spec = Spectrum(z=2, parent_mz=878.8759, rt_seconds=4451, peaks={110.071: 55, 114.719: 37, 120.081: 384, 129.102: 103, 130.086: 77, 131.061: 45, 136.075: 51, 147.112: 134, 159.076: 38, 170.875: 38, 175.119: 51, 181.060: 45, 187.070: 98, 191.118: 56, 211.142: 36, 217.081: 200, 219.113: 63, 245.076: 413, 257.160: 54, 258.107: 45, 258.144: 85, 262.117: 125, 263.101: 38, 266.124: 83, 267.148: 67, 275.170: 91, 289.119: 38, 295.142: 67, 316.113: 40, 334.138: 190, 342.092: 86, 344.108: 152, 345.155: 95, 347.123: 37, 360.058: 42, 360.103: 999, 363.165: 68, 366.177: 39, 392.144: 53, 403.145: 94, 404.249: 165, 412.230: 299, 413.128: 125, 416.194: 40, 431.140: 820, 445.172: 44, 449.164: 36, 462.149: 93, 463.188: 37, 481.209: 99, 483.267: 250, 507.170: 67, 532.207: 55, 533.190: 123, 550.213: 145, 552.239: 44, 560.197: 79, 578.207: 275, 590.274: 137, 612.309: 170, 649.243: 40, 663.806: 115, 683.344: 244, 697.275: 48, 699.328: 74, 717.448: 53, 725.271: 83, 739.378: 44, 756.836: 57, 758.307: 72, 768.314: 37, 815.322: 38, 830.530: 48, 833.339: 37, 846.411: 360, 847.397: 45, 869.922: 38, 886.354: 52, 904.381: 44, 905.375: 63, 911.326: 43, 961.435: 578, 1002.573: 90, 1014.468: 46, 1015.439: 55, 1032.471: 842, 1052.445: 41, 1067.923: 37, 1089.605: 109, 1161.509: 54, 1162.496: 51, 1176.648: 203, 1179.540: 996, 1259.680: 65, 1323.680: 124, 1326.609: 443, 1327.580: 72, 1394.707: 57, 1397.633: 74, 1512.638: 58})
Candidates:
1. DEDAFFADYAEAHQK | 99%
Calculated monoisotopic mass: 1755.7376 Da; Precursor error: -0.2 ppm; Explained intensity: 75%; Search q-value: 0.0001; Order not fixed by the main ion series: D1-E2
Explained peaks: H immonium 110.07 | F immonium 120.08 | y1-H2O 129.10 | y1-NH3 130.09 | Y immonium 136.08 | y1 147.11 | int DA-CO 159.08 | int DA 187.07 | int AF-CO 191.12 | a2 217.08 | int AF 219.11 | b2 245.08 | y2-H2O 257.16 | y2-NH3 258.14 | int HQ 266.12 | int FF-CO 267.15 | y2 275.17 | int FF 295.14 | int EDA 316.11 | int DAF 334.14 | b3-H2O 342.09 | b3 360.10 | int AFF 366.18 | a4 403.15 | y3 412.23 | b4-H2O 413.13 | b4 431.14 | int DAFF 481.21 | y4 483.27 | a5 550.21 | b5-H2O 560.20 | b5 578.21 | y10²⁺ 590.27 | y5 612.31 | y11²⁺ 663.81 | y6 683.34 | y12²⁺ 699.33 | b6 725.27 | y13²⁺ 756.84 | y7 846.41 | y8 961.44 | y9-H2O 1014.47 | y9-NH3 1015.44 | y9 1032.47 | y10 1179.54 | y11 1326.61 | y12 1397.63
Probable second peptide in the scan: FNTAM[Oxidation]SSGDITLVGTVK [z=2] - b2 262.12 | b3 363.17 | y4 404.25 | y7 717.45 | y8 830.53 | y10 1002.57 | y11 1089.61 | y12 1176.65 | y13 1323.68 | y14 1394.71

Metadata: The origin of the sample is Marchantia polymorpha. Recorded for this sample: run type: fraction series; material: thallus with rhizoids; pooled conditions: Tak-1, Tak-2, Mpfer-1, Mpmri-1; extract: strong cation exchange fractionation; fraction: SCX fraction 6. The enzyme used for digestion was trypsin. The fragmentation method was HCD, and the measurements were made on Q Exactive Plus.